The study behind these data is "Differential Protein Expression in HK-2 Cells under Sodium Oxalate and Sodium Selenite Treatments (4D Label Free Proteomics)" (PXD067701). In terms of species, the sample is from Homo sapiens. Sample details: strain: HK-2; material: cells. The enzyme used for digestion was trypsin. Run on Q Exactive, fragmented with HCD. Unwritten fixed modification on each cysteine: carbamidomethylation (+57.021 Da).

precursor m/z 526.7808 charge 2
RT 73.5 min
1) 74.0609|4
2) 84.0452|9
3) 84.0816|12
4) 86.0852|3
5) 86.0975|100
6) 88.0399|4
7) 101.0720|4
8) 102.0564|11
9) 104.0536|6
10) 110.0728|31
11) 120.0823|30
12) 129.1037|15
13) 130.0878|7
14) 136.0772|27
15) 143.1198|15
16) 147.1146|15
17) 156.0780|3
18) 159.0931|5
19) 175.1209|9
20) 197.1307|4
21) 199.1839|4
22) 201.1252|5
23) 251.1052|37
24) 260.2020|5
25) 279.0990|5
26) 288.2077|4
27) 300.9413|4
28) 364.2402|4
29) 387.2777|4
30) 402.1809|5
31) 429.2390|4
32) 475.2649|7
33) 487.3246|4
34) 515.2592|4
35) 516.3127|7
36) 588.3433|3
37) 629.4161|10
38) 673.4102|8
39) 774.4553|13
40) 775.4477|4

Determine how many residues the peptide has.
Its length is 8 residues.

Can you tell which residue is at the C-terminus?
It is lysine (K).

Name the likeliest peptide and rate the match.
DYTWNLLK
Conf.: 99%
Competing matches: none close

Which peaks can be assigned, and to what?
86.10 immonium L/I; 251.11 a2; 136.08 immonium Y; 147.11 y1; 129.10 y1-H2O; 774.46 y6; 84.08 immonium K-NH3; 673.41 y5; 130.09 y1-NH3; 402.18 int TWN; 260.20 y2; 159.09 immonium W; 279.10 b2; 74.06 immonium T; 88.04 a1; 487.32 y4